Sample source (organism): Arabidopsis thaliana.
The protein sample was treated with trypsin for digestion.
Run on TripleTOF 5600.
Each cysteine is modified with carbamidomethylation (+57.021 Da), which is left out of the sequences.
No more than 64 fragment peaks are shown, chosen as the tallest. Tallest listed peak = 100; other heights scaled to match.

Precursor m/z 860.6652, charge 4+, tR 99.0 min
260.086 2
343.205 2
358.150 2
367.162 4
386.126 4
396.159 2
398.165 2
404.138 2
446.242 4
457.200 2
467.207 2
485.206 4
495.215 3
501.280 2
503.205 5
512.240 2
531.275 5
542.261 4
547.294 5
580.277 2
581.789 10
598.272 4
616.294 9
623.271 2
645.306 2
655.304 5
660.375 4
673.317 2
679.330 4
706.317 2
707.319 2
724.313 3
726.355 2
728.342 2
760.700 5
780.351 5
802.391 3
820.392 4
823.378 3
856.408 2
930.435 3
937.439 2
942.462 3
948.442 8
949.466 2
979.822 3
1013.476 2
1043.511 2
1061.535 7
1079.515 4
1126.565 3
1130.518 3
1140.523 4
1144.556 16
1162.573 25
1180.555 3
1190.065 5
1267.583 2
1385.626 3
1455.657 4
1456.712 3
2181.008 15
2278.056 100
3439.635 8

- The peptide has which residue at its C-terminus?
  K, lysine.

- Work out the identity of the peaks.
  {"260.086": "b3", "367.162": "int PPGD", "386.126": "b5-H2O", "398.165": "int PGDQ", "404.138": "b5", "446.242": "int LGFQ", "485.206": "b6-H2O", "503.205": "b6", "542.261": "y4", "581.789": "y10-H2O++", "598.272": "b7-H2O", "616.294": "b7", "655.304": "b8-H2O", "673.317": "b8", "728.342": "y13++", "780.351": "y6", "820.392": "b9", "856.408": "prec-NH3++++", "930.435": "b10-H2O", "948.442": "b10", "979.822": "y27+++", "1043.511": "b11-H2O", "1061.535": "b11", "1079.515": "y9", "1130.518": "y21-H2O++", "1144.556": "b12-H2O", "1162.573": "b12", "1180.555": "y10", "1190.065": "y22++", "1267.583": "y11", "1455.657": "y13", "2181.008": "y20", "2278.056": "y21", "3439.635": "prec"}

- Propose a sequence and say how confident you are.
  DGSGSVLGFQLTPPGDQQTVSTSTGEITHHEEK
ID confidence: 99%

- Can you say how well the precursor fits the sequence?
  The m/z should be 860.6617 in theory, so the error is +4.1 ppm.

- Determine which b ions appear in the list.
  b3, b5, b6, b7, b8, b9, b10, b11 and b12.

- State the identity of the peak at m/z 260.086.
  That peak, m/z 260.086, is b3: the first 3 residues (DGS), charge 1+.